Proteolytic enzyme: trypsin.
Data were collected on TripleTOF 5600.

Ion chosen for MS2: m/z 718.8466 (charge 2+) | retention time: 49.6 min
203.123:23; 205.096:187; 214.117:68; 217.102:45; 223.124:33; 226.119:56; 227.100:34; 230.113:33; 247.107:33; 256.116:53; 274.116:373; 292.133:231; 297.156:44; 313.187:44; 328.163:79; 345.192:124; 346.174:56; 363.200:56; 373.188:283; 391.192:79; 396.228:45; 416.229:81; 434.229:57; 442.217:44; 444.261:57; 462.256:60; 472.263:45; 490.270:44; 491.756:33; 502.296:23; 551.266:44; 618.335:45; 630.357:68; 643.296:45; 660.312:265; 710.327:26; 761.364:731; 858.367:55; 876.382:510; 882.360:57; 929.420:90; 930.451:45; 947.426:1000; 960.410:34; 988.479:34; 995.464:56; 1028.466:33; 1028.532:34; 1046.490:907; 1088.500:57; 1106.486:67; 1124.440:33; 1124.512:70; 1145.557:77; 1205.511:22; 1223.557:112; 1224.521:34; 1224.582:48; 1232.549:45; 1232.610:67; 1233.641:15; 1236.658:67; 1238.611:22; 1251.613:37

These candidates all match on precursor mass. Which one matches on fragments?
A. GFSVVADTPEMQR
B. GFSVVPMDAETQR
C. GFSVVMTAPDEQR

Candidate A, GFSVVADTPEMQR.

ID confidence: high
Interpreted peaks: {"b2+": 205.096, "internal PE": 227.100, "b3-H2O+": 274.116, "b3+": 292.133, "a4+": 363.200, "b4-H2O+": 373.188, "b4+": 391.192, "b5-H2O+": 472.263, "b5+": 490.270, "y5-NH3+": 643.296, "y5+": 660.312, "parent-NH3++": 710.327, "y6+": 761.364, "y7-H2O+": 858.367, "y7+": 876.382, "y8-H2O+": 929.420, "y8+": 947.426, "y9-H2O+": 1028.466, "y9+": 1046.490, "y10+": 1145.557, "y11+": 1232.610}